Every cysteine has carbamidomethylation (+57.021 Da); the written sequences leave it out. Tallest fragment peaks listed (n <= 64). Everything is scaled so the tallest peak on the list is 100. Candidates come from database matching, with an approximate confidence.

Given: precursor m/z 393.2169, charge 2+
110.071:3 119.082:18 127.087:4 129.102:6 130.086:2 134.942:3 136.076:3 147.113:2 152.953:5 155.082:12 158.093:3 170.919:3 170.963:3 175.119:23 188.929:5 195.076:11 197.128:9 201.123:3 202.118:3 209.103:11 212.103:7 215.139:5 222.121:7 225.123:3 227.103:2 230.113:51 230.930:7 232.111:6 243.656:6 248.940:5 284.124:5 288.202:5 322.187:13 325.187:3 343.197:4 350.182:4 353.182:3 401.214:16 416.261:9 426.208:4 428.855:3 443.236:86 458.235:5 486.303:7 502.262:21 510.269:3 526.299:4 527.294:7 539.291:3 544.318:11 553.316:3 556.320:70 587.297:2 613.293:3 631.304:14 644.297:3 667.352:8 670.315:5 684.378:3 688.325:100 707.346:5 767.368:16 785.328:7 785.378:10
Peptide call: TQLPNGR (confidence 0.90)
Formula: C32H56N12O11 | Monoisotopic mass: 784.4192 Da | Precursor mass error: +0.1 ppm | Matched intensity: 40% | Bond coverage: 4 of 6 | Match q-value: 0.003 | Source protein: Programmed cell death protein 1 (PDCD1, Q15116) | Termini: one end was not made by the enzyme | Residues whose order the peaks leave open: P4-G6
Marked peaks: 158.093 y1-NH3+ | 175.119 y1+ | 202.118 a2+ | 212.103 b2-H2O+ | 222.121 y4++ | 230.113 b2+ | 325.187 b3-H2O+ | 343.197 b3+ | 426.208 y4-NH3+ | 443.236 y4+ | 539.291 y5-NH3+ | 556.320 y5+ | 667.352 y6-NH3+ | 684.378 y6+

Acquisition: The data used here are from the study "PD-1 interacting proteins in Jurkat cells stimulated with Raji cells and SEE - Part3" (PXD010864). Derived from Homo sapiens. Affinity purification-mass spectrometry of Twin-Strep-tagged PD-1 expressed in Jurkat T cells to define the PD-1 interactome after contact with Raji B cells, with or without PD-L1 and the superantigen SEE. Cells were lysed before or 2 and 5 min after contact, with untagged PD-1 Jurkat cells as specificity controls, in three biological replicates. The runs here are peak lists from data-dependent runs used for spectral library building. Sample details: strain: Jurkat T cells with Raji B cells; material: cell lysate; extract: Strep-Tactin affinity purification of PD-1 complexes. Enzymatic digestion was performed using trypsin. Which instrument? Orbitrap Fusion Lumos. Where isotope peaks gave a fragment's charge, it was converted to its singly charged m/z.